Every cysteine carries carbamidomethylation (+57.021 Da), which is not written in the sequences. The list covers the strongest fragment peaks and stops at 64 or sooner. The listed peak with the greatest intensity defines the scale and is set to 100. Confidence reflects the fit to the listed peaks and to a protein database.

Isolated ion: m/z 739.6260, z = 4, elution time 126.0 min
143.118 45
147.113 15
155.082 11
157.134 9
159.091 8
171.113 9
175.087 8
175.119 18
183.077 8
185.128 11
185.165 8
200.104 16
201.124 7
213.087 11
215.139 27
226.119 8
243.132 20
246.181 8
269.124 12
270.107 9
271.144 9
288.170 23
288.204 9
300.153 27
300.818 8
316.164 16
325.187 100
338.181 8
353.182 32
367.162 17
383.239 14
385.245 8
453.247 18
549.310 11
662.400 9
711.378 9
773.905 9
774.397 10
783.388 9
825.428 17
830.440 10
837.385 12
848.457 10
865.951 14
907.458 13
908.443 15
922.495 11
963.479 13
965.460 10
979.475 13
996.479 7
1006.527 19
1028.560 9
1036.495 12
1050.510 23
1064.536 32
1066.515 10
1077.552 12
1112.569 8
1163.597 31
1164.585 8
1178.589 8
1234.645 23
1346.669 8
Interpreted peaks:
147.113: y1
155.082: a2
183.077: b2
246.181: y2
325.187: a4
353.182: b4
383.239: y3
773.905: y14 2+
783.388: y7
825.428: y23 3+
830.440: y15 2+
865.951: y16 2+
922.495: y17 2+
1346.669: b26-H2O 2+
Candidate sequences:
* (pyro)-QAGIEPGPDTYLALLNAHAEKGDIDHVK - 90%
Modified residues: cyclisation to pyroglutamate on the N-terminus
Error: -0.8 ppm
Explained intensity: 28%
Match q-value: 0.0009
Protein: Leucine-rich PPR motif-containing protein, mitochondrial (Lrpprc, Q5SGE0)
Protein positions: 259-286
Order not fixed by the main ion series: Q1-A2, G3-I4, P6-Y11, L15-K21, G22-D25

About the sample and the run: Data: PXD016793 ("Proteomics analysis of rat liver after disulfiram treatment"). The material is from Rattus norvegicus. Sample conditions: strain: Sprague-Dawley; material: liver; treatment: none (standard diet alone); dose: 0 mg/kg body weight; medium: standard diet; time: 12 weeks. Digestion was done with trypsin. The instrument in this experiment was Q Exactive; ions were fragmented by HCD.